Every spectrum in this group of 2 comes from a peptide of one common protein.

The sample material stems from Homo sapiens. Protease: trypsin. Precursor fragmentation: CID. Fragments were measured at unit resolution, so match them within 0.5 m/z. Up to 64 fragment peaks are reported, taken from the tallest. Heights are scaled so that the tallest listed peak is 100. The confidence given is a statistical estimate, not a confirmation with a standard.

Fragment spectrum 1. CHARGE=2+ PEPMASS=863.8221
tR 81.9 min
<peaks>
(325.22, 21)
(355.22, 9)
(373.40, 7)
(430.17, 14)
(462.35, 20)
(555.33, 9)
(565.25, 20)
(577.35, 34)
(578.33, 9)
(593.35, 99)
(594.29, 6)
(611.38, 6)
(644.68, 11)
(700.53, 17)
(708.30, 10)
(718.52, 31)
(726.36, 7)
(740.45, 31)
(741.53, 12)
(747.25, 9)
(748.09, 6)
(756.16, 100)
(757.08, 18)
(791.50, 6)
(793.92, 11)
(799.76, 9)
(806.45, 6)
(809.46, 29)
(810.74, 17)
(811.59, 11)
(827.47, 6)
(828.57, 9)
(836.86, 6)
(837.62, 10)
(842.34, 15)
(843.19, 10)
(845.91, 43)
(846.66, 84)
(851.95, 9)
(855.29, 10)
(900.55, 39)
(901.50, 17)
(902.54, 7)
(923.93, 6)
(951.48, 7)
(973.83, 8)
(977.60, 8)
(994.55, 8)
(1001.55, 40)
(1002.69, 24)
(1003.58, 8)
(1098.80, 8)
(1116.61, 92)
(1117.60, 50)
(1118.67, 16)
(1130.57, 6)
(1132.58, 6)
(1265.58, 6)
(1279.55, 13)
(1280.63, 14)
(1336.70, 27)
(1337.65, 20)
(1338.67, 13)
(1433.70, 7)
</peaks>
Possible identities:
  ESC(+71.04)GYDTC(+57.02)YDWEK | 0.90
Peak annotations: 462.35 is y3 | 577.35 is y4 | 740.45 is y5 | 900.55 is y6 | 1001.55 is y7 | 1116.61 is y8 | 1279.55 is y9 | 1336.70 is y10 | 756.16 is y11++ | 611.38 is b5 | 726.36 is b6 | 827.47 is b7 | 1265.58 is b10 | 373.40 is b3-H2O | 430.17 is b4-H2O | 593.35 is b5-H2O | 708.30 is b6-H2O | 809.46 is b7-H2O | 1132.58 is b9-H2O | 1433.70 is b11-H2O | 578.33 is y4 13C | 741.53 is y5 13C | 901.50 is y6 13C | 1002.69 is y7 13C | 1117.60 is y8 13C | 1337.65 is y10 13C

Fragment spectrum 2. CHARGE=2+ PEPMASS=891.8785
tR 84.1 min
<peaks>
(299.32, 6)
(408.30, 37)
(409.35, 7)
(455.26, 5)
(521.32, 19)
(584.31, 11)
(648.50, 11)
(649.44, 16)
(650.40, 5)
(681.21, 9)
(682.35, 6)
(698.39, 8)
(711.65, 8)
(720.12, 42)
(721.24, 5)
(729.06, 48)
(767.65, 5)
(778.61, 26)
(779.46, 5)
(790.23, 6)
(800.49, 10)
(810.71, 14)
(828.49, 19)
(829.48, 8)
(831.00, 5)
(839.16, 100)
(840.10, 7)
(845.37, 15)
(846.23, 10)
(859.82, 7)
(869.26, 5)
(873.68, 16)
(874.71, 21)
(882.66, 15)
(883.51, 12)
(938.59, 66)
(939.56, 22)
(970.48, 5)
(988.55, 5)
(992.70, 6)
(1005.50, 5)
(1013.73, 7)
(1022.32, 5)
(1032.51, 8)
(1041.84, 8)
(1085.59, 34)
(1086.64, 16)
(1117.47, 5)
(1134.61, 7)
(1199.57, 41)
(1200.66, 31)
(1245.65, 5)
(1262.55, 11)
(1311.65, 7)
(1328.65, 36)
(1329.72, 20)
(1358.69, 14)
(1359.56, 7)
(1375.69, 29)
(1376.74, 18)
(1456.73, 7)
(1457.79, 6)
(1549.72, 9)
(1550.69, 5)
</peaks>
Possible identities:
  YYQENFC(+57.02)EQIC(+71.04)SK | 0.90
Peak annotations: 408.30 is y3 | 521.32 is y4 | 649.44 is y5 | 778.61 is y6 | 938.59 is y7 | 1085.59 is y8 | 1199.57 is y9 | 1328.65 is y10 | 1456.73 is y11 | 729.06 is y11++ | 810.71 is y12++ | 455.26 is b3 | 584.31 is b4 | 698.39 is b5 | 845.37 is b6 | 1005.50 is b7 | 1134.61 is b8 | 1262.55 is b9 | 1375.69 is b10 | 1549.72 is b11 | 1311.65 is y10-NH3 | 720.12 is y11-H2O++ | 681.21 is b5-NH3 | 828.49 is b6-NH3 | 988.55 is b7-NH3 | 1117.47 is b8-NH3 | 1245.65 is b9-NH3 | 1358.69 is b10-NH3 | 299.32 is a2 | 409.35 is y3 13C | 650.40 is y5 13C | 779.46 is y6 13C | 829.48 is b6-NH3 13C | 846.23 is b6 13C | 939.56 is y7 13C | 1086.64 is y8 13C | 1200.66 is y9 13C | 1329.72 is y10 13C | 1359.56 is b10-NH3 13C | 1376.74 is b10 13C | 1457.79 is y11 13C | 1550.69 is b11 13C

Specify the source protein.
Complement component C6 (C6, P13671).

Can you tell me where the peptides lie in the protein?
YYQENFCEQICSK (55-67), ESCGYDTCYDWEK (860-872).

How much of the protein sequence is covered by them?
3% coverage, from 26 of 934 residues.